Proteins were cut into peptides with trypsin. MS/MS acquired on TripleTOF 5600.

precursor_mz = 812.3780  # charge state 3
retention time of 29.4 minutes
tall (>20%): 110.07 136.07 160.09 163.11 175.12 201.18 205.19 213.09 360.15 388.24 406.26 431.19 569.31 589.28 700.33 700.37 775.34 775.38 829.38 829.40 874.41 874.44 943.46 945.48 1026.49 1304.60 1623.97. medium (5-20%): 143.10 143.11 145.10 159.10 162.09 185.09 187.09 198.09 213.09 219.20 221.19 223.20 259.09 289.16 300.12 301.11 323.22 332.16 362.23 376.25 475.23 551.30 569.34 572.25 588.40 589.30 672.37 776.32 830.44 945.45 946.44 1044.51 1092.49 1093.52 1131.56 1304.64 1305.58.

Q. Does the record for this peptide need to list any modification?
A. Yes; an iTRAQ 8-plex tag on the N-terminus.

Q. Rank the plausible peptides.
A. (itraq8)-TYMENTSPDFAVGENWNR, confident

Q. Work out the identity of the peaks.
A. y1+ 175.12, y2+ 289.16, internal-GEN 301.11, internal-PDF 360.15, b1+ 406.26, internal-PDFA 431.19, b2+ 569.34, y4-NH3+ 572.25, y4+ 589.28, a3+ 672.37, b3+ 700.37, y6+ 775.34, b4+ 829.40, y7+ 874.41, b5+ 943.46, y8+ 945.45, b6-H2O+ 1026.49, b6+ 1044.51, y11+ 1304.60

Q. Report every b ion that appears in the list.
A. b1, b2, b3, b4, b5 and b6.

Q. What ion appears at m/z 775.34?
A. The peak at m/z 775.34 is assigned to y6+, which represents the last 6 residues (GENWNR), charge 1+.